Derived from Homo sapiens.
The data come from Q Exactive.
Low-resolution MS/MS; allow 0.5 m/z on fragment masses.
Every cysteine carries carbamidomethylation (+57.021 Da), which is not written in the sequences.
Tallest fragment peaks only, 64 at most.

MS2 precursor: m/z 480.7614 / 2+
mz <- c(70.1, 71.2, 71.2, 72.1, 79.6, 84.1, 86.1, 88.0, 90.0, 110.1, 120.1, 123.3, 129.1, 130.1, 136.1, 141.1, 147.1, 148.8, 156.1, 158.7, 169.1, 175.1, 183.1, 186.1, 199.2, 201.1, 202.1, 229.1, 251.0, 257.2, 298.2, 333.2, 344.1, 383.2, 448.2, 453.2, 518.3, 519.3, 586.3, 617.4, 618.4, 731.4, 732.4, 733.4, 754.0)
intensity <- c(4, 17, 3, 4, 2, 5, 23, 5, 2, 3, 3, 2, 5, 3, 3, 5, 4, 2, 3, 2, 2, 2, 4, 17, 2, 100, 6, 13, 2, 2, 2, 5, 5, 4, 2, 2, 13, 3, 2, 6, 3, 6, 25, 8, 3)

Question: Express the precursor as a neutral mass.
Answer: It is 959.508 Da, since (m/z − 1.00728) × 2 gives that value.

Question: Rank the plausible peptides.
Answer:
- [Acetyl]-WDVKGSVK (99%)

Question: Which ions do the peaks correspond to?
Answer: y(1)-H2O at 129.1; y(1) at 147.1; a(1) at 201.1; b(1) at 229.1; y(3) at 333.2; b(2) at 344.1; y(5) at 518.3; y(5) isotope at 519.3; y(6) at 617.4; y(6) isotope at 618.4; y(7) at 732.4; y(7) isotope at 733.4

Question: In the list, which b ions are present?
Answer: b1 and b2.

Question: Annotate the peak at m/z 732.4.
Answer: m/z 732.4 is identified as y(7), representing the last 7 residues (DVKGSVK), charge 1+.

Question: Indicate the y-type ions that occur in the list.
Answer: y1, y3, y5, y6 and y7.